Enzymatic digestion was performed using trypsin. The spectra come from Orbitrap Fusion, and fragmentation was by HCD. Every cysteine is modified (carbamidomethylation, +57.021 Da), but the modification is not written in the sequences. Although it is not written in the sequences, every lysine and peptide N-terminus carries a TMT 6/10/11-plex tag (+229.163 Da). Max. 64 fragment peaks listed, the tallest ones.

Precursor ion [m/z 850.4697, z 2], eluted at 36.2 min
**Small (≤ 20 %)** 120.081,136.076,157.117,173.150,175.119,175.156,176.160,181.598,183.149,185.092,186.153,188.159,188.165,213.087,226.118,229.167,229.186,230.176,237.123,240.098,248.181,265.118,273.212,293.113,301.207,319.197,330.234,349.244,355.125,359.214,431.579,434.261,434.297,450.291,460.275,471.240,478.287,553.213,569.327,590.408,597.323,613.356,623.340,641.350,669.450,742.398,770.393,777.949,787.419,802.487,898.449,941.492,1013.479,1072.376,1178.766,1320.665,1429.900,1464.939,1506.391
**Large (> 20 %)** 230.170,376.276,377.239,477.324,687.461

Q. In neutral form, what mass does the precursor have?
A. Using (m/z − 1.00728) × 2, the mass is 1698.925 Da.

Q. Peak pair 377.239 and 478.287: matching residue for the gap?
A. The observed gap, 101.048, agrees with the residue mass of threonine (T), 101.048.

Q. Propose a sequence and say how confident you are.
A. FTYEQDPITK
Confidence: 99%
Close rivals: none

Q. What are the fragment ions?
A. 376.276: y1; 477.324: y2; 590.408: y3; 687.461: y4; 802.487: y5; 377.239: b1; 478.287: b2; 641.350: b3; 770.393: b4; 898.449: b5; 1013.479: b6; 669.450: y4-H2O; 460.275: b2-H2O; 623.340: b3-H2O; 349.244: a1; 450.291: a2; 613.356: a3; 742.398: a4; 185.092: internal DP-CO; 213.087: internal DP; 237.123: internal TY-CO; 265.118: internal TY; 293.113: internal YE; 120.081: Imm-F; 136.076: Imm-Y; 230.170: cleaved tag